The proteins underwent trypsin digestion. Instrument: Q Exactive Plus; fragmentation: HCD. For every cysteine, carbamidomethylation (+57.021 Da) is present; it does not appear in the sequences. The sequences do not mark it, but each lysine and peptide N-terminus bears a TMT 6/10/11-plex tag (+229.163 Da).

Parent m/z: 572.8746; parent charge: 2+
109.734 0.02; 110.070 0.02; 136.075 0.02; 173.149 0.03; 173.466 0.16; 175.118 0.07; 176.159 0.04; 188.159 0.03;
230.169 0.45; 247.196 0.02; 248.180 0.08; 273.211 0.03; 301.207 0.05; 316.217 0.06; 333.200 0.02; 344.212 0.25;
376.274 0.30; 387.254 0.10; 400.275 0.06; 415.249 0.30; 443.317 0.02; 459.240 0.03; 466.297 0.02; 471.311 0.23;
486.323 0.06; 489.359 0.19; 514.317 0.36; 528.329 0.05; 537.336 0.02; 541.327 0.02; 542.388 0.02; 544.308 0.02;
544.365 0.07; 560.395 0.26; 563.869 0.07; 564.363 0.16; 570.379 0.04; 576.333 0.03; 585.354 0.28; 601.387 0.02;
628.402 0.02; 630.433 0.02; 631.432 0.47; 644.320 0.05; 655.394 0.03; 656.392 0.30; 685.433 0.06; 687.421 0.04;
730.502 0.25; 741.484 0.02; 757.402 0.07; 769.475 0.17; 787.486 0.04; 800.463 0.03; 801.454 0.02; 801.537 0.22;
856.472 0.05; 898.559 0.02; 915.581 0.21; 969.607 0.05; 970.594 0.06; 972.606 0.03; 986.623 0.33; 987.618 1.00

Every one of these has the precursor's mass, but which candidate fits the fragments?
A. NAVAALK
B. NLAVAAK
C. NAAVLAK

A fits best.

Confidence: confident
Ion assignments:
intact tag 230.169
y4^2 316.217
b1 344.212
y1 376.274
a2 387.254
b2 415.249
a3 486.323
y2 489.359
b3 514.317
y3-H2O 542.388
y3 560.395
parent-H2O^2 563.869
parent-NH3^2 564.363
b4 585.354
y4 631.432
b5 656.392
y5 730.502
a6 741.484
b6 769.475
y6 801.537